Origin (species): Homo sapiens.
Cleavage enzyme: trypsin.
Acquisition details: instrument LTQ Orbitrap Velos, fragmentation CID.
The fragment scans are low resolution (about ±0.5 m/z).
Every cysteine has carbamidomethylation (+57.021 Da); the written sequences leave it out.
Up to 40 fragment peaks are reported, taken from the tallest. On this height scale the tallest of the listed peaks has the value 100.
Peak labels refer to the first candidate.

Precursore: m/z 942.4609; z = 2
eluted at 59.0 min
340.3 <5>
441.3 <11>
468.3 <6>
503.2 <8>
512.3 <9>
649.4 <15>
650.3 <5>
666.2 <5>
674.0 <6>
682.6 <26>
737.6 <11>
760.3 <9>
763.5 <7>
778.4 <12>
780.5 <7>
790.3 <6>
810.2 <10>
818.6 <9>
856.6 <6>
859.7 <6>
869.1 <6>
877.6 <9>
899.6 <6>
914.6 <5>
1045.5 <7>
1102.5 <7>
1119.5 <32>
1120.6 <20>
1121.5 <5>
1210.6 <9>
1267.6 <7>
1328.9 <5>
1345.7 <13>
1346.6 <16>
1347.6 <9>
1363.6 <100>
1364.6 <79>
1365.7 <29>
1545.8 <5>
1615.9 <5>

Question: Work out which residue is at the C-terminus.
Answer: Lysine [K].

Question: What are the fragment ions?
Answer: {"1363.6": "y13", "1364.6": "y13 isotope", "1119.5": "y11", "682.6": "y13++", "1120.6": "y11 isotope", "1346.6": "y13-NH3", "649.4": "y6", "1345.7": "y13-H2O", "778.4": "y7", "737.6": "y14-H2O++", "441.3": "y4", "512.3": "y5", "818.6": "y16++", "877.6": "y8", "760.3": "y7-H2O", "1347.6": "y13-NH3 isotope", "503.2": "b5-H2O", "1102.5": "y11-NH3", "1045.5": "y10-NH3", "869.1": "y17++", "650.3": "y6 isotope", "340.3": "y3", "1615.9": "b16"}

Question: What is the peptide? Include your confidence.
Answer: {"FTGSQPFGQGVEHATANK[Label:13C(6)15N(2)]": 0.99}

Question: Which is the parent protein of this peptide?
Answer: Thrombospondin-1 (THBS1, P07996), residues 624 to 641.

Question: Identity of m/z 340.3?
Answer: mz=340.3; ion=y3; description=the last 3 residues (ANK), charge 1+

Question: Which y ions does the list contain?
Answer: y3, y4, y5, y6, y7, y8, y11, y13, y16 and y17.